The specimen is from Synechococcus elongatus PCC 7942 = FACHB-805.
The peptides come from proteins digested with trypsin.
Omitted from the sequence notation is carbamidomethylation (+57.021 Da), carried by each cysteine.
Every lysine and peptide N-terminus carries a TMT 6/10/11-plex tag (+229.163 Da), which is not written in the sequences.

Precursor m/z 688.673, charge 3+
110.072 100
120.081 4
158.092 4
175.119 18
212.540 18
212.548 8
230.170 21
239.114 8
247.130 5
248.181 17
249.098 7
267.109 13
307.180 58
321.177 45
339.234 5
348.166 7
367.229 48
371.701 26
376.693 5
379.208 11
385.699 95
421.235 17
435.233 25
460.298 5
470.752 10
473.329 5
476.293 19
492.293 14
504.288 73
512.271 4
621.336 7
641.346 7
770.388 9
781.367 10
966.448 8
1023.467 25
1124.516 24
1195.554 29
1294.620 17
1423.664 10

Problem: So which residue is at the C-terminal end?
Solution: R, arginine.

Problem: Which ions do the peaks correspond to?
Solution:
| m/z | ion |
|---|---|
| 110.07 | imm(H) |
| 120.08 | imm(F) |
| 158.09 | y1-NH3 |
| 175.12 | y1 |
| 230.17 | cleaved tag |
| 239.11 | internal HE-CO |
| 249.10 | internal HE-H2O |
| 267.11 | internal HE |
| 321.18 | b3²⁺ |
| 339.23 | a1 |
| 367.23 | b1 |
| 376.69 | b4-H2O²⁺ |
| 379.21 | y3 |
| 385.70 | b4²⁺ |
| 435.23 | b5²⁺ |
| 470.75 | b6²⁺ |
| 476.29 | a2 |
| 492.29 | y4 |
| 504.29 | b2 |
| 512.27 | b7-H2O²⁺ |
| 621.34 | y5 |
| 641.35 | b3 |
| 770.39 | b4 |
| 781.37 | y6 |
| 966.45 | y8 |
| 1023.47 | y9 |
| 1124.52 | y10 |
| 1195.55 | y11 |
| 1294.62 | y12 |
| 1423.66 | y13 |

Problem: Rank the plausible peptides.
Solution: HHHEVATGGQCELGFR [99%]

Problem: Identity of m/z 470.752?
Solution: At m/z 470.752: b6²⁺, corresponding to the first 6 residues (HHHEVA), charge 2+.

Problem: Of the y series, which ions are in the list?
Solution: y1, y3, y4, y5, y6, y8, y9, y10, y11, y12 and y13.

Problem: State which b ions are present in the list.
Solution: b1, b2, b3, b4, b5 and b6.